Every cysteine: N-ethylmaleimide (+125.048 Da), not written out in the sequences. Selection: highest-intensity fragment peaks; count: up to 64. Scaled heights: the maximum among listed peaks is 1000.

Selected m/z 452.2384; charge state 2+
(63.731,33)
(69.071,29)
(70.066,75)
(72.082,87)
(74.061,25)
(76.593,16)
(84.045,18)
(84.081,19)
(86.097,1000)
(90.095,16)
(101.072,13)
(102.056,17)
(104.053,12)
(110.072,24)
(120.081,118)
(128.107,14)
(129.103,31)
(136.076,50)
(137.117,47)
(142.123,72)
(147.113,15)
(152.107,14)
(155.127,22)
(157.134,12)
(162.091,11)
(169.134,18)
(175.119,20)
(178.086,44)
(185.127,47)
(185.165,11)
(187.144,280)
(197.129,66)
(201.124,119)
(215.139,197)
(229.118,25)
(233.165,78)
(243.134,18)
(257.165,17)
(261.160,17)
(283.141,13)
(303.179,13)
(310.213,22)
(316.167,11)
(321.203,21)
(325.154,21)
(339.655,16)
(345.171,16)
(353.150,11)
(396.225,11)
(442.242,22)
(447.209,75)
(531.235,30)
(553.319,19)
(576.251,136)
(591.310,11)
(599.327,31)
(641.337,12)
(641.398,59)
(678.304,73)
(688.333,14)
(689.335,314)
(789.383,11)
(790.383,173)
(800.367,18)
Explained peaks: {"immonium T": 74.061, "immonium E-H2O": 84.045, "immonium L/I": 86.097, "immonium E": 102.056, "immonium M": 104.053, "y1": 185.127, "a2": 187.144, "b2-H2O": 197.129, "b2": 215.139, "LE internal": 243.134, "b3-H2O": 310.213, "y2": 316.167, "y5 2+": 345.171, "y3": 447.209, "y4": 576.251, "y5": 689.335, "y6": 790.383}
Candidates, best first:
  ITLEMMR[+10.0083] (prob. 99%)
Mods: a heavy SILAC label on R7
Chemical formula: C31[13C]6H68N6[15N]4O11S2
Calculated monoisotopic mass: 902.4593 Da
Cleavages seen: 6 of 6
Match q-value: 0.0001
Protein match: Proline dehydrogenase 1, mitochondrial (slgA, Q04499)
Residues: 461-467
Protein's organism: Drosophila melanogaster
Order taken from the database: none

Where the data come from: Sampled organism(s): Drosophila melanogaster. Experimental condition: strain: S2R+; material: cells; silac mix: Hakai knockdown (heavy) vs lacZ control knockdown (light), forward. Cleavage enzyme: trypsin. MS/MS on Q Exactive Plus, fragmentation by HCD.